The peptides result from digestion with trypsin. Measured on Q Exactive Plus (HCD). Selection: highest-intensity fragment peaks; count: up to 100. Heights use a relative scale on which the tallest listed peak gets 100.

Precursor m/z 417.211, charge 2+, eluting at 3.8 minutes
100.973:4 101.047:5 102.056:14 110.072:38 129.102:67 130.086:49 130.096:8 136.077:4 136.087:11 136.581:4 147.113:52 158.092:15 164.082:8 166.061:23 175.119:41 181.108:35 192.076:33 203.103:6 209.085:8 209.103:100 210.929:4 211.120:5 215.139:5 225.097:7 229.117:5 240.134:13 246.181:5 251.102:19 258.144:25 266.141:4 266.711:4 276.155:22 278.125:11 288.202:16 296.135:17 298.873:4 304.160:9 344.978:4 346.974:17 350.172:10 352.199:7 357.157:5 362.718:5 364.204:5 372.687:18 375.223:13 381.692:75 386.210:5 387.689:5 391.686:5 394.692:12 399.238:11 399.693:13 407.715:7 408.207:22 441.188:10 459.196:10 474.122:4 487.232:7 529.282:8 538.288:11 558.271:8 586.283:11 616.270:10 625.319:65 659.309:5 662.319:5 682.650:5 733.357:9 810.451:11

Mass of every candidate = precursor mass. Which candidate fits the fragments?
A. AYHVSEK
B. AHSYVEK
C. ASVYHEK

(B)
Ion matches (b and y): 4 for A, 10 for B and 5 for C.

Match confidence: 99%
Annotation:
b2: 209.10
y6++: 381.69
y1-H2O: 129.10
y5: 625.32
y1: 147.11
y1-NH3: 130.09
Imm-H: 110.07
a2: 181.11
y2-H2O: 258.14
prec-H2O++: 408.21
y2: 276.16
internal SY: 251.10
y6-H2O++: 372.69
b3: 296.14
Imm-E: 102.06
y3: 375.22
b3-H2O: 278.13
y4: 538.29
internal SYV: 350.17
b4-H2O: 441.19
b4: 459.20
y5-H2O++: 304.16
b5: 558.27
internal HSYV: 487.23
internal HS: 225.10
internal VE: 229.12
Imm-Y: 136.08